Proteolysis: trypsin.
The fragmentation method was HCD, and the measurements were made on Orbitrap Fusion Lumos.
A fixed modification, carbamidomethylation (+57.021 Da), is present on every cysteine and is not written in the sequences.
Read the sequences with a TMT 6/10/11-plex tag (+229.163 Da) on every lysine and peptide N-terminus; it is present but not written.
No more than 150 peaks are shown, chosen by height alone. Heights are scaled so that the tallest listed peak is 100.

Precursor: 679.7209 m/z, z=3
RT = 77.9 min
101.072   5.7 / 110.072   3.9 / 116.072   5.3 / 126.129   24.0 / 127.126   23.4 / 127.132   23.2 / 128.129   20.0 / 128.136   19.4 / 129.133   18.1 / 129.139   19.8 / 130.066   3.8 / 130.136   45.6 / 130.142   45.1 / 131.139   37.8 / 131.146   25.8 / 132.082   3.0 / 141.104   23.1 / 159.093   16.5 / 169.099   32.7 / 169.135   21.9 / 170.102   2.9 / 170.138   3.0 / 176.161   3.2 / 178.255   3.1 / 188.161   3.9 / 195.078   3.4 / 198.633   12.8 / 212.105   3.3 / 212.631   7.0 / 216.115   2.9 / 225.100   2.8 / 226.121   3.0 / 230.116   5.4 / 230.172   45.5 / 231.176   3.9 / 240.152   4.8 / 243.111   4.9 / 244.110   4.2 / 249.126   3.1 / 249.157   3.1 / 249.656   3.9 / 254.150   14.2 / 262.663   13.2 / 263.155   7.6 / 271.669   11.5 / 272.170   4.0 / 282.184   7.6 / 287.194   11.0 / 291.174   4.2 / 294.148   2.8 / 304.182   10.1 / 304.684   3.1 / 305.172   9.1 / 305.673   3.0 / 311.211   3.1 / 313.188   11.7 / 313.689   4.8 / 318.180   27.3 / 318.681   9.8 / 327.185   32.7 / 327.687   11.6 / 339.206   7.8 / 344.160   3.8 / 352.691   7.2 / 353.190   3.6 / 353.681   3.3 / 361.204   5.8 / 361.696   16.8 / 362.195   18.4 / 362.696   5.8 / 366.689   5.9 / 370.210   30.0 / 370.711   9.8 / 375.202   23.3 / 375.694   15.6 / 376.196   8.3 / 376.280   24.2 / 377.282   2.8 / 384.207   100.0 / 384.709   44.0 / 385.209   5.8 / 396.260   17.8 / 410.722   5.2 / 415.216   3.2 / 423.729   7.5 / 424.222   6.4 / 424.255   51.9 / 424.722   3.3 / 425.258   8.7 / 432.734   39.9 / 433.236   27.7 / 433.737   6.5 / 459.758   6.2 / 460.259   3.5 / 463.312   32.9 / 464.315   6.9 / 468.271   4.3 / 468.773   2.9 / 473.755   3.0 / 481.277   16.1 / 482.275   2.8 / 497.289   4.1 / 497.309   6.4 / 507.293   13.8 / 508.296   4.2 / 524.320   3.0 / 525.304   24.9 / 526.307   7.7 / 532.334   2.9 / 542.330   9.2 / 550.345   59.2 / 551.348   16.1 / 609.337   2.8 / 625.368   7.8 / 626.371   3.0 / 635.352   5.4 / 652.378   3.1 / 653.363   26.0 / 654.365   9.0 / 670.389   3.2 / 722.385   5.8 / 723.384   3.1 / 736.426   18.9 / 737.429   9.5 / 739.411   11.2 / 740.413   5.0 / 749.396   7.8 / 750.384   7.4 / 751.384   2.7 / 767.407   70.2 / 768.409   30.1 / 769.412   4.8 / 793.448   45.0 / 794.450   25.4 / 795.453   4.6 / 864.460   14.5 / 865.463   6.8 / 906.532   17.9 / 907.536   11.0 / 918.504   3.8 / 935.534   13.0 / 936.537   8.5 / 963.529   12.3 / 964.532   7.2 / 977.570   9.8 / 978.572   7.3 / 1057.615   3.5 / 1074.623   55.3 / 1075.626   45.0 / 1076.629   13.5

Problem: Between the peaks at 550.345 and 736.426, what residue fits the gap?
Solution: It works out to 186.081, which fits tryptophan (W) (residue mass 186.079).

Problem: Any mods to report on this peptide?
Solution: No.

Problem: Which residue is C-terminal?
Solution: That is lysine (K).

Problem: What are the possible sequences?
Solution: GHTQNPVPALGWSSK (confidence 99%)

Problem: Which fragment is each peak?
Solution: 101.072 imm Q, 110.072 imm H, 126.129 tag reporter, 127.126 tag reporter, 127.132 tag reporter, 128.129 tag reporter, 128.136 tag reporter, 129.133 tag reporter, 129.139 tag reporter, 130.136 tag reporter, 130.142 tag reporter, 131.139 tag reporter, 131.146 tag reporter, 141.104 internal PA-28, 159.093 imm W, 169.099 internal PA, 170.102 internal PA 13C, 212.105 internal NP, 212.631 b2^2+, 216.115 internal GW-28, 230.116 internal TQ, 230.172 cleaved tag, 231.176 cleaved tag 13C, 243.111 internal QN, 244.110 internal GW, 254.150 b3-18^2+, 263.155 b3^2+, 282.184 internal PAL, 287.194 b1, 318.180 b4-18^2+, 318.681 b4-18^2+ 13C, 327.185 b4^2+, 327.687 b4^2+ 13C, 339.206 internal PALG, 344.160 internal TQN, 375.202 b5-18^2+, 375.694 b5-17^2+, 376.196 b5-17^2+ 13C, 376.280 y1, 377.282 y1 13C, 384.207 b5^2+, 384.709 b5^2+ 13C, 385.209 b5^2+ 13C2, 396.260 a2, 423.729 b6-18^2+, 424.222 b6-17^2+, 424.255 b2, 424.722 b6-17^2+ 13C, 425.258 b2 13C, 432.734 b6^2+, 433.236 b6^2+ 13C, 433.737 b6^2+ 13C2, 463.312 y2, 464.315 y2 13C, 473.755 b7-17^2+, 497.309 a3, 507.293 b3-18, 508.296 b3-18 13C, 525.304 b3, 526.307 b3 13C, 532.334 y3-18, 550.345 y3, 551.348 y3 13C, 625.368 a4, 626.371 a4 13C, 635.352 b4-18, 653.363 b4, 654.365 b4 13C, 736.426 y4, 737.429 y4 13C, 739.411 a5, 740.413 a5 13C, 749.396 b5-18, 750.384 b5-17, 751.384 b5-17 13C, 767.407 b5, 768.409 b5 13C, 769.412 b5 13C2, 793.448 y5, 794.450 y5 13C, 795.453 y5 13C2, 864.460 b6, 865.463 b6 13C, 906.532 y6, 907.536 y6 13C, 935.534 a7, 936.537 a7 13C, 963.529 b7, 964.532 b7 13C, 977.570 y7, 978.572 y7 13C, 1074.623 y8, 1075.626 y8 13C, 1076.629 y8 13C2

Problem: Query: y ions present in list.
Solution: y1, y2, y3, y4, y5, y6, y7 and y8.

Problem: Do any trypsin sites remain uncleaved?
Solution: No missed sites.

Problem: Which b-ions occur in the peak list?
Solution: b1, b2, b3, b4, b5, b6 and b7.

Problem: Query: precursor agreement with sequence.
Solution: Calculated m/z: 679.7142; error: +9.8 ppm.